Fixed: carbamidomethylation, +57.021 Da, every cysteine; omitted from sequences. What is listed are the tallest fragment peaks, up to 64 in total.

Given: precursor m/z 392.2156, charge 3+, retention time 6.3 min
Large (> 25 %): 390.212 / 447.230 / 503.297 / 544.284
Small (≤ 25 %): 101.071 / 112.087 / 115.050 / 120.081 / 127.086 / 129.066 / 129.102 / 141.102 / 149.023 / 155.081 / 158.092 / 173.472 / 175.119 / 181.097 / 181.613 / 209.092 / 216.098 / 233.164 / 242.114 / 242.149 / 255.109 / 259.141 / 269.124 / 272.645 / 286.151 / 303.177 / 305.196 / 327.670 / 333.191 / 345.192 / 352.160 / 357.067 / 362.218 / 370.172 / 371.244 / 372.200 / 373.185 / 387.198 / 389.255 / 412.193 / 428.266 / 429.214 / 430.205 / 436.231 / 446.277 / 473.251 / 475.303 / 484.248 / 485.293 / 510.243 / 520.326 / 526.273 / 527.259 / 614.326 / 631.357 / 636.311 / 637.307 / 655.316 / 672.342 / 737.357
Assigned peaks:
544.28  y5
447.23  y4
390.21  b2
503.30  b3
655.32  y6-NH3
175.12  y1
362.22  a2
272.65  y5++
527.26  y5-NH3
120.08  imm F
526.27  y5-H2O
286.15  y2-NH3
370.17  internal-QPGS
430.21  y4-NH3
155.08  internal-PG
373.19  b2-NH3
303.18  y2
475.30  a3
216.10  internal-SQ
158.09  y1-NH3
672.34  y6
327.67  y6-H2O++
242.15  internal-LQ
101.07  imm Q
242.11  internal-PGS
614.33  b4-NH3
631.36  b4
372.20  b2-H2O
112.09  imm R-NH3
127.09  internal-PG-CO
Possible identities:
#1 K[GG]FLQPGSQR (prob. 0.99)
Mods: a diglycine remnant of ubiquitin on K1; Formula: C51H83N17O15; Calculated monoisotopic mass: 1173.6255 Da; Mass error: -0.4 ppm; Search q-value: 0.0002

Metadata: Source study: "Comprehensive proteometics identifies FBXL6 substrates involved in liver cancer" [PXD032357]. Source organism: Mus musculus. Sample details: material: liver tissue; health: hepatocellular carcinoma. Proteolysis: trypsin. Which instrument and fragmentation? Orbitrap Fusion and HCD.